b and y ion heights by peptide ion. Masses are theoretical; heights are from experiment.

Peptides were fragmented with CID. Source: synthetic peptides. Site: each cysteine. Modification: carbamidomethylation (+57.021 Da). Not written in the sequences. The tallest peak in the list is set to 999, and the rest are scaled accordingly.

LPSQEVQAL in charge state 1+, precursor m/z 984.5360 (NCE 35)
331.198 (20) [y3]  426.235 (90) [b4]  430.266 (10) [y4]  555.277 (240) [b5]  559.309 (20) [y5]
654.346 (490) [b6]  687.367 (40) [y6]  774.399 (30) [y7]  782.404 (689) [b7]  853.441 (999) [b8]
871.452 (140) [y8]

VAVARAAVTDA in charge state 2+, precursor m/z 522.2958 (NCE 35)
171.113 (48) [b2]  205.082 (95) [y2]  270.181 (59) [b3]  306.130 (238) [y3]  320.200 (12) [b7²⁺]
341.218 (71) [b4]  369.735 (83) [b8²⁺]  387.709 (36) [y8²⁺]  405.198 (214) [y4]  420.259 (107) [b9²⁺]
437.243 (119) [y9²⁺]  472.762 (107) [y10²⁺]  476.235 (48) [y5]  477.772 (999) [b10²⁺]  497.319 (71) [b5]
547.272 (24) [y6]  568.357 (48) [b6]  639.394 (262) [b7]  703.373 (71) [y7]  738.462 (761) [b8]
774.410 (143) [y8]  839.510 (309) [b9]  873.479 (36) [y9]  954.537 (24) [b10]

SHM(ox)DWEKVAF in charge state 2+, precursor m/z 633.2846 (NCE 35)
225.098 (90) [b2]  237.123 (40) [y2]  336.192 (20) [y3]  372.134 (20) [b3]  464.287 (50) [y4]
465.692 (50) [b7²⁺]  487.161 (70) [b4]  515.227 (390) [b8²⁺]  550.745 (999) [b9²⁺]  589.769 (40) [y9²⁺]
593.329 (40) [y5]  673.240 (50) [b5]  779.409 (40) [y6]  802.282 (160) [b6]  894.436 (40) [y7]
930.377 (100) [b7]  1029.446 (80) [b8]  1041.471 (110) [y8]  1100.483 (30) [b9]

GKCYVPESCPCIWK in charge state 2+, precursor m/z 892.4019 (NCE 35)
333.192 (20) [y2]  346.154 (20) [b3]  446.276 (10) [y3]  509.218 (30) [b4]  588.762 (10) [y9²⁺]
608.286 (250) [b5]  703.360 (60) [y5]  705.339 (20) [b6]  799.844 (30) [y12²⁺]  819.349 (40) [b13²⁺]
834.381 (30) [b7]  863.390 (40) [y6]  921.413 (20) [b8]  950.422 (50) [y7]  1079.465 (20) [y8]
1081.444 (40) [b9]  1176.518 (999) [y9]  1178.497 (20) [b10]  1275.586 (90) [y10]  1438.649 (40) [y11]
1451.612 (30) [b12]  1598.680 (20) [y12]  1637.691 (10) [b13]

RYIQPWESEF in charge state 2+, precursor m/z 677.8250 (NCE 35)
295.129 (20) [y2]  382.161 (80) [y3]  422.727 (20) [b6²⁺]  433.256 (140) [b3]  487.248 (60) [b7²⁺]
511.203 (60) [y4]  530.764 (50) [b8²⁺]  561.314 (999) [b4]  595.285 (679) [b9²⁺]  658.367 (20) [b5]
697.283 (10) [y5]  794.336 (779) [y6]  844.446 (130) [b6]  922.394 (100) [y7]  973.489 (330) [b7]
1060.521 (100) [b8]  1189.564 (100) [b9]

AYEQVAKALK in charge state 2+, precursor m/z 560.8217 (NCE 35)
235.108 (400) [b2]  260.197 (266) [y2]  331.234 (366) [y3]  364.150 (166) [b3]  379.250 (133) [y7²⁺]
395.708 (67) [b7²⁺]  431.227 (67) [b8²⁺]  443.771 (666) [y8²⁺]  459.329 (366) [y4]  487.769 (100) [b9²⁺]
492.209 (166) [b4]  525.303 (932) [y9²⁺]  530.366 (932) [y5]  591.277 (533) [b5]  629.434 (699) [y6]
662.314 (200) [b6]  757.493 (766) [y7]  790.409 (100) [b7]  861.446 (466) [b8]  886.536 (966) [y8]
974.531 (999) [b9]

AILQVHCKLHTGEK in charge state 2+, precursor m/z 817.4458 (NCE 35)
276.155 (39) [y2]  298.213 (78) [b3]  333.177 (118) [y3]  426.271 (137) [b4]  434.225 (372) [y4]
525.340 (137) [b5]  532.308 (20) [b9²⁺]  555.280 (59) [y9²⁺]  571.283 (392) [y5]  600.837 (78) [b10²⁺]
604.814 (137) [y10²⁺]  651.361 (255) [b11²⁺]  662.398 (274) [b6]  668.843 (176) [y11²⁺]  679.872 (78) [b12²⁺]
684.367 (353) [y6]  725.385 (568) [y12²⁺]  744.393 (999) [b13²⁺]  781.927 (215) [y13²⁺]  822.429 (78) [b7]
950.524 (118) [b8]  972.493 (490) [y8]  1063.608 (294) [b9]  1109.552 (940) [y9]  1200.667 (353) [b10]
1208.620 (313) [y10]  1301.715 (118) [b11]  1336.679 (59) [y11]  1358.736 (98) [b12]  1449.763 (39) [y12]
1487.779 (59) [b13]

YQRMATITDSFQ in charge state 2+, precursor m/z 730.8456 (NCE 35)
292.129 (20) [b2]  294.145 (130) [y2]  381.177 (60) [y3]  432.723 (90) [b7²⁺]  448.230 (60) [b3]
483.247 (10) [b8²⁺]  496.204 (90) [y4]  540.761 (30) [b9²⁺]  579.271 (140) [b4]  584.277 (130) [b10²⁺]
585.285 (50) [y10²⁺]  597.251 (599) [y5]  649.314 (140) [y11²⁺]  650.308 (300) [b5]  657.811 (529) [b11²⁺]
710.336 (140) [y6]  751.356 (160) [b6]  811.383 (160) [y7]  864.440 (999) [b7]  882.420 (50) [y8]
965.487 (320) [b8]  1013.461 (40) [y9]  1080.514 (240) [b9]  1167.546 (280) [b10]  1169.562 (100) [y10]
1297.620 (20) [y11]  1314.615 (629) [b11]

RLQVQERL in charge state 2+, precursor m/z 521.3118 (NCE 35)
270.192 (65) [b2]  288.203 (586) [y2]  377.714 (43) [b6²⁺]  398.251 (239) [b3]  417.246 (43) [y3]
443.261 (43) [y7²⁺]  455.764 (695) [b7²⁺]  497.319 (369) [b4]  545.304 (65) [y4]  625.378 (521) [b5]
644.373 (109) [y5]  754.421 (999) [b6]  772.431 (282) [y6]  885.515 (261) [y7]

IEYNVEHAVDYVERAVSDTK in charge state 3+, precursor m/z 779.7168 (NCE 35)
243.134 (30) [b2]  248.160 (110) [y2]  388.717 (20) [y7²⁺]  450.219 (20) [y4]  520.240 (10) [b4]
584.304 (210) [y10²⁺]  585.775 (40) [b10²⁺]  619.309 (20) [b5]  620.325 (20) [y6]  641.817 (10) [y11²⁺]
667.307 (30) [b11²⁺]  691.352 (30) [y12²⁺]  726.870 (60) [y13²⁺]  748.351 (40) [b6]  795.400 (90) [y14²⁺]
859.921 (230) [y15²⁺]  885.410 (20) [b7]  894.931 (20) [b15²⁺]  905.469 (10) [y8]  909.455 (90) [y16²⁺]
944.465 (50) [b16²⁺]  956.447 (20) [b8]  966.477 (120) [y17²⁺]  987.981 (20) [b17²⁺]  1004.537 (10) [y9]
1045.495 (999) [b18²⁺]  1048.008 (410) [y18²⁺]  1055.516 (10) [b9]  1096.019 (30) [b19²⁺]  1112.529 (50) [y19²⁺]
1167.600 (10) [y10]  1170.543 (110) [b10]

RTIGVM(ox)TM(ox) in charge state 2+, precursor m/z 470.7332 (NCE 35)
166.053 (107) [y1]  258.156 (107) [b2]  267.101 (464) [y2]  371.240 (250) [b3]  414.136 (749) [y3]
428.262 (36) [b4]  527.330 (999) [b5]  570.226 (178) [y5]  674.365 (571) [b6]  683.310 (107) [y6]
775.413 (250) [b7]

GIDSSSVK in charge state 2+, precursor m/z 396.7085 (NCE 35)
147.113 (40) [y1]  171.113 (230) [b2]  246.181 (50) [y2]  286.140 (60) [b3]  333.213 (10) [y3]
368.198 (80) [y7²⁺]  373.172 (30) [b4]  420.245 (20) [y4]  507.277 (90) [y5]  547.236 (10) [b6]
622.304 (999) [y6]  646.304 (20) [b7]

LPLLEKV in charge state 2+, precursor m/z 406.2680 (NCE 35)
211.144 (140) [b2]  246.181 (30) [y2]  301.200 (70) [y5²⁺]  324.228 (70) [b3]  347.729 (20) [b6²⁺]
349.726 (999) [y6²⁺]  375.224 (60) [y3]  437.312 (30) [b4]  488.308 (130) [y4]  566.355 (50) [b5]
601.392 (360) [y5]  694.450 (70) [b6]  698.445 (230) [y6]